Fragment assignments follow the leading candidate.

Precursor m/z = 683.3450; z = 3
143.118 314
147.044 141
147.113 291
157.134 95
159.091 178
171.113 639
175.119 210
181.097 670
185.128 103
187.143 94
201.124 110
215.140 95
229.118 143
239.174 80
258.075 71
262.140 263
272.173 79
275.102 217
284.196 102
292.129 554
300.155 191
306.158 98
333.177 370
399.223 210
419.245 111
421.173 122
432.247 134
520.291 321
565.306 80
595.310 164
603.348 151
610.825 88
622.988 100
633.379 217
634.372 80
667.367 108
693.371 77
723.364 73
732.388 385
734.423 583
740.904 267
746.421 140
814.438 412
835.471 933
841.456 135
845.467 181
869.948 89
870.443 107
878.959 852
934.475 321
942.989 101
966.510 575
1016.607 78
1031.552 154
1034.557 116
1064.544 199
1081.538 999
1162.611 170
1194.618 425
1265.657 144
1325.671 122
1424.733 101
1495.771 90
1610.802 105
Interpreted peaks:
147.113 y1 +K
262.140 y2 +D
333.177 y3 +A
432.247 y4 +V
595.310 y5 +Y
723.364 y6 +Q
1064.544 y9 +PMI
610.825 y10²⁺ +R
667.367 y11²⁺ +L
740.904 y12²⁺ +F
814.438 y13²⁺ +F
878.959 y14²⁺ +E
942.989 y15²⁺ +Q
292.129 b2 +YQ
421.173 b3 +E
1081.538 b8
1325.671 b10 +MI
732.388 y12-NH3²⁺
869.948 y14-H2O²⁺
870.443 y14-NH3²⁺
934.475 y15-NH3²⁺
275.102 b2-NH3
143.118 VA-CO internal
171.113 VA internal
Assignment: YQEFFLRPMIQYVADK
Reliability: 0.90
Mods: none; Formula: C97H142N22O25S; Monoisotopic mass: 2047.0237 Da; Precursor mass error: -5.1 ppm; Matched intensity: 48%; Cleavages seen: 14 of 15; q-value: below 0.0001; Protein match: TOG domain-containing protein (100114314, A0A7M7G908); Taxon: Nasonia vitripennis; Precursor neutral mass: 2047.013 Da

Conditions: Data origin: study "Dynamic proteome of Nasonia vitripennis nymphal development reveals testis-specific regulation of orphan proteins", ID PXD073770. Sampled organism(s): Nasonia vitripennis. Digestion of the proteins employed trypsin. Recorded on Q Exactive HF.